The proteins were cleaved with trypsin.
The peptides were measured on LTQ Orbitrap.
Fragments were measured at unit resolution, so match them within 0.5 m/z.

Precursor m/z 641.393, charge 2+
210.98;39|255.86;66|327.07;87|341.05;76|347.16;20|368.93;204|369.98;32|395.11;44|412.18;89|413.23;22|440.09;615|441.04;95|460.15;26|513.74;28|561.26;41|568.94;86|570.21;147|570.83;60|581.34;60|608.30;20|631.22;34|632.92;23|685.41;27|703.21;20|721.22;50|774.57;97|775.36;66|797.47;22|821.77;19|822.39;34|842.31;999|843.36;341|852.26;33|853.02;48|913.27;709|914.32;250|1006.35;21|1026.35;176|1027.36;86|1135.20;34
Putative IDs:
* AALIAPAITLAEK: 99%
Modified residues: none
Monoisotopic mass: 1280.7704 Da
Backbone bonds with an ion: 9 of 12
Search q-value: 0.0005
Source protein: Glutathione hydrolase proenzyme (Rpic_4299, B2UIJ4)
Measured neutral mass: 1280.771 Da
Stretches of unproven order: P6-A7, E12-K13
Peak assignments:
210.98;39 "?"|255.86;66 "b3"|327.07;87 "?"|341.05;76 "a4"|347.16;20 "y3"|368.93;204 "b4"|369.98;32 "b4 13C"|395.11;44 "?"|412.18;89 "a5"|413.23;22 "?"|440.09;615 "b5"|441.04;95 "b5 13C"|460.15;26 "y4"|513.74;28 "y10^2+"|561.26;41 "?"|568.94;86 "?"|570.21;147 "y11^2+"|570.83;60 "?"|581.34;60 "?"|608.30;20 "b7"|631.22;34 "?"|632.92;23 "?"|685.41;27 "?"|703.21;20 "b8-H2O"|721.22;50 "b8"|774.57;97 "?"|775.36;66 "?"|797.47;22 "?"|821.77;19 "?"|822.39;34 "b9"|842.31;999 "y8"|843.36;341 "y8 13C"|852.26;33 "?"|853.02;48 "?"|913.27;709 "y9"|914.32;250 "y9 13C"|1006.35;21 "b11"|1026.35;176 "y10"|1027.36;86 "y10 13C"|1135.20;34 "?"